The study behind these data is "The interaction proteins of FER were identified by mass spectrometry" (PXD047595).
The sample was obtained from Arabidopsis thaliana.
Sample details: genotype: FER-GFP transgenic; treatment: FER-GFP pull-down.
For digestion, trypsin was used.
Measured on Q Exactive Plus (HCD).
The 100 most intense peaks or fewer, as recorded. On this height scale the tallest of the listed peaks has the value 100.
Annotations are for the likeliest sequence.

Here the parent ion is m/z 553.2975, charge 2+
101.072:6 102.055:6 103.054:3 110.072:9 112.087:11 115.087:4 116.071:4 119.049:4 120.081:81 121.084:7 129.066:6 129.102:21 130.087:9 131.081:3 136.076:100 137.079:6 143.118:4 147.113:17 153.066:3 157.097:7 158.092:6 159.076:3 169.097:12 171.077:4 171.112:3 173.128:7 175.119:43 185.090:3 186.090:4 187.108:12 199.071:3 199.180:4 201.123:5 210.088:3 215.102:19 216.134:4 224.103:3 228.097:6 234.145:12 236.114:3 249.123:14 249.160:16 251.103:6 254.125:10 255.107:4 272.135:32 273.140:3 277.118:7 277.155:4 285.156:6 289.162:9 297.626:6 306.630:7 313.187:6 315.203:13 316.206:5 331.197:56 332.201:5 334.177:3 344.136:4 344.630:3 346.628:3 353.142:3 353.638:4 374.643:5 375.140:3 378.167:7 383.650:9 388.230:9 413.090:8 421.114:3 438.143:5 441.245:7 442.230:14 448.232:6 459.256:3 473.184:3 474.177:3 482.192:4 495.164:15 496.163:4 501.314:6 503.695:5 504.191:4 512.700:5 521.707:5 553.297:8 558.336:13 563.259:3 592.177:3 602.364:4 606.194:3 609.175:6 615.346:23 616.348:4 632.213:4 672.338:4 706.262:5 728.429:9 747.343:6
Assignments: 101.072 imm. Q, 129.102 y1-H2O, 130.087 y1-NH3, 136.076 imm. Y, 137.079 imm. Y 13C, 147.113 y1, 187.108 a2, 215.102 b2, 216.134 y2-H2O, 234.145 y2, 285.156 int(GVQ), 313.187 y3-H2O, 331.197 y3, 332.201 y3 13C, 334.177 int(YIG), 378.167 b3, 441.245 y4-H2O, 442.230 y4-NH3, 459.256 y4, 553.297 parent++, 615.346 y6, 616.348 y6 13C, 728.429 y7
Best candidate: VDYIGVQPSK 0.99
Elemental formula: C50H80N12O16
Calculated mass: 1104.5815 Da
Matched intensity: 38%
Backbone bonds with an ion: 7 of 9
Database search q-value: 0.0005
Species: Arabidopsis thaliana
Specificity: one end was not made by the enzyme